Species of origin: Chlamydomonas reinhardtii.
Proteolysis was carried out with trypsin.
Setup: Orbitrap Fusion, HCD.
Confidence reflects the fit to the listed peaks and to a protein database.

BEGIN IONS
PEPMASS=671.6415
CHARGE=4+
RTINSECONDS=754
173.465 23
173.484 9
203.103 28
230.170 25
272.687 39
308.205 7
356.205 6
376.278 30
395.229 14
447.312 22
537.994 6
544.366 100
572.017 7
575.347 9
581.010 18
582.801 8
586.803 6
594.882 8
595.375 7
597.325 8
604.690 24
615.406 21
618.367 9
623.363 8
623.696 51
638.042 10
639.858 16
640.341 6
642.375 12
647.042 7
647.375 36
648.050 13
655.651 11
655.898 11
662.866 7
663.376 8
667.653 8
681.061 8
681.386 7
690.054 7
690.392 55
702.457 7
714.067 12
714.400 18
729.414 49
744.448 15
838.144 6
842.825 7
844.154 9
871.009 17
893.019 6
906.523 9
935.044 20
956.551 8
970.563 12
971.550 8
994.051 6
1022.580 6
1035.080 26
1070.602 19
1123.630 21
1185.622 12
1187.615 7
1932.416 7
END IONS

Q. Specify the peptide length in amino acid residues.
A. Length: 17 residues.

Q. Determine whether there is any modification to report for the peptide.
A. Yes, as follows: a TMT 6/10/11-plex tag on the N-terminus, a TMT 6/10/11-plex tag on K1, a TMT 6/10/11-plex tag on K4 and a TMT 6/10/11-plex tag on K17.

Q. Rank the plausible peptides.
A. [+229.1629]-K[+229.1629]DEK[+229.1629]PPTQEAGAEAPAK[+229.1629], 99%

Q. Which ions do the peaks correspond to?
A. 544.366 (y3); 690.392 (b13+++); 623.696 (b11+++); 272.687 (y3++); 647.375 (b12+++); 376.278 (y1); 1035.080 (b13++); 230.170 (intact tag); 604.690 (b10+++); 447.312 (y2); 615.406 (y4); 935.044 (b11++); 1070.602 (b14++); 714.400 (b14+++ M+1); 581.010 (b9+++); 871.009 (b9++); 744.448 (y5); 970.563 (b12++); 714.067 (b14+++); 618.367 (y14+++); 906.523 (b10++); 594.882 (b4++); 308.205 (y4++); 702.457 (b2); 537.994 (b8+++)

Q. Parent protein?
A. Histone H2B.1 (H2B, P50565), residues 5 to 21; it is shared, with other genes numbering 1.

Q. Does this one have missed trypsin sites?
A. After K1; 1 in total.

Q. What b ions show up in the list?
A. b2, b4, b8, b9, b10, b11, b12, b13 and b14.

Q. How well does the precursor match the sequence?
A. A theoretical m/z of 671.6414 puts the error at +0.2 ppm.